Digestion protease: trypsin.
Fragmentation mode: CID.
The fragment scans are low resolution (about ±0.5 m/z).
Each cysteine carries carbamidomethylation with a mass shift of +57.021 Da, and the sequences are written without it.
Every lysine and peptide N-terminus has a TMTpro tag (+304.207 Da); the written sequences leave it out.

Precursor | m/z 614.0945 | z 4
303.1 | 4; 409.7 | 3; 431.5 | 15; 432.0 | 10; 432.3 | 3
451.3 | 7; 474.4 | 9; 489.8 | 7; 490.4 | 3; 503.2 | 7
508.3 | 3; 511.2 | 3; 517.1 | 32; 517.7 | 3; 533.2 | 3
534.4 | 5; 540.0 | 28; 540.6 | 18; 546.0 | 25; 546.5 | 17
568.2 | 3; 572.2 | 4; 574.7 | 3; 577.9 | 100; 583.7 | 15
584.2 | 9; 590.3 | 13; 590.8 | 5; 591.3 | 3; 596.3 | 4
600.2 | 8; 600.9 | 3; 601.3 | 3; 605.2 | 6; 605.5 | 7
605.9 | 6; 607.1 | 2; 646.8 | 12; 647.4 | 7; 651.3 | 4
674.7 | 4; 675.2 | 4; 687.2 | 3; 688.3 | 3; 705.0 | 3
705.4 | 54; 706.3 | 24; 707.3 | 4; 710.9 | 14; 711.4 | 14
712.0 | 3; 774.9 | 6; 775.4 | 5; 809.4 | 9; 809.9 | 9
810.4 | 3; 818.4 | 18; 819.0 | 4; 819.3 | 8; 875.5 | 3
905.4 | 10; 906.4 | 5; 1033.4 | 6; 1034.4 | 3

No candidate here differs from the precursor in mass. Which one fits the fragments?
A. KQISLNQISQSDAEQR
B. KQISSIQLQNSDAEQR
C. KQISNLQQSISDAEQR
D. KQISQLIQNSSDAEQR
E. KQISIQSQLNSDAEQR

Answer: C
The b and y ion matches total 11 for A, 10 for B, 15 for C, 12 for D and 10 for E.

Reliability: 0.99
Annotated peaks:
- 303.1: y2 +QR
- 432.0: y3 +E
- 503.2: y4 +A
- 705.4: y6 +SD
- 818.4: y7 +I
- 905.4: y8 +S
- 1033.4: y9 +Q
- 517.1: y9(2+)
- 590.3: b5(2+)
- 646.8: b6(2+) +L
- 711.4: b7(2+) +Q
- 809.4: b9-18(2+)
- 706.3: y6 iso1
- 906.4: y8 iso1
- 1034.4: y9 iso1